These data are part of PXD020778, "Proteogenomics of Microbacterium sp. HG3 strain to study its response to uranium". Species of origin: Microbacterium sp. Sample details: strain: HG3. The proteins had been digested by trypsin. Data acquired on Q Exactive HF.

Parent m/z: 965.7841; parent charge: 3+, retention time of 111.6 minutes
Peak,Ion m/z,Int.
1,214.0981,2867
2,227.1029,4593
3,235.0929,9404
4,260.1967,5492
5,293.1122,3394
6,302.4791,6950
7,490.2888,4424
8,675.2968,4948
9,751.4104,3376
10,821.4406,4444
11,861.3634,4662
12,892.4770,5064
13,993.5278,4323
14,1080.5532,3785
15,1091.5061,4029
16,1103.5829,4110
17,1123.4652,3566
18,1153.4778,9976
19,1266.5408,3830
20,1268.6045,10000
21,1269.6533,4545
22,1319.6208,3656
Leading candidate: MMPEYGLDGEYELVTSSTAAM(ox)LTELK
Est. probability: 0.90
Mods: oxidation on M21 | Elemental formula: C125H199N27O45S3 | Calculated monoisotopic mass: 2894.3276 Da | Explained intensity: 57% | Bonds covered: 8 of 25 | Stretches of unproven order: M1-P3, E4-E10, Y11-S16, A20-L22, T23-E24, L25-K26
Ion assignments: {"227.1029": "internal-PE", "235.0929": "a(2)", "260.1967": "y(2)", "293.1122": "internal-EY", "490.2888": "y(4)", "675.2968": "internal-PEYGLD", "821.4406": "y(7)", "892.4770": "y(8)", "993.5278": "y(9)", "1080.5532": "y(10)", "1123.4652": "b(10)", "1268.6045": "y(23)(2+)"}